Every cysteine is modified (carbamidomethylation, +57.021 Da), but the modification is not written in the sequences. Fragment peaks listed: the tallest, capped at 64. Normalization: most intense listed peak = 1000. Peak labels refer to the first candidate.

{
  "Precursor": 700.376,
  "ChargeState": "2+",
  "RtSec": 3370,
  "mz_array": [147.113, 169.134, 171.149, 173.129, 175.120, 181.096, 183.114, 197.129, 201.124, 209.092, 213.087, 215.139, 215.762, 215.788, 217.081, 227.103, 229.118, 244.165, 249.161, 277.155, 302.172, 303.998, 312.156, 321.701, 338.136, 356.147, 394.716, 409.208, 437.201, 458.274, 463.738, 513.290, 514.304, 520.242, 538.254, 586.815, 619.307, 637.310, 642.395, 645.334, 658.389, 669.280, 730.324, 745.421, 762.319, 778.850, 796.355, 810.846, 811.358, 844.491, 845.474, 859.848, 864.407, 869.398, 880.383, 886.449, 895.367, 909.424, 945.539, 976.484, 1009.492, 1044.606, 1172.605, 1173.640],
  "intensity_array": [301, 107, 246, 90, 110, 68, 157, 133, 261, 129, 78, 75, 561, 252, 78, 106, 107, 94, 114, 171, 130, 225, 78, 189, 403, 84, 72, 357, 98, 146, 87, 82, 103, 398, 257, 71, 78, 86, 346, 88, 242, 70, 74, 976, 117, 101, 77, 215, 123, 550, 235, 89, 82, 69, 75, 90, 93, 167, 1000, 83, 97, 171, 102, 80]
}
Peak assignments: [(209.092, "b2-H2O"), (227.103, "b2"), (302.172, "y3"), (338.136, "b3-H2O"), (356.147, "b3"), (437.201, "b4-H2O"), (458.274, "y4"), (538.254, "b5-H2O"), (658.389, "y6"), (745.421, "y7"), (844.491, "y8"), (945.539, "y9"), (1044.606, "y10"), (1173.640, "y11")]
Best hit: EPEVTVSSIRPVS
Match probability: 99%
Other contenders: none
PTMs: none | Theoretical neutral mass: 1398.7355 Da | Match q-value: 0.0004 | Peptide ends: one end was not made by the enzyme | Residues whose order the peaks leave open: E1-P2, S8-I9, P11-S13

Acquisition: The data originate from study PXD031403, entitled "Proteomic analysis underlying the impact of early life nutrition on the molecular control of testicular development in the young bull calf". Organism: Bos taurus. Sample conditions: material: testes parenchyma. Proteins were digested with trypsin. The spectra come from Q Exactive, and fragmentation was by HCD.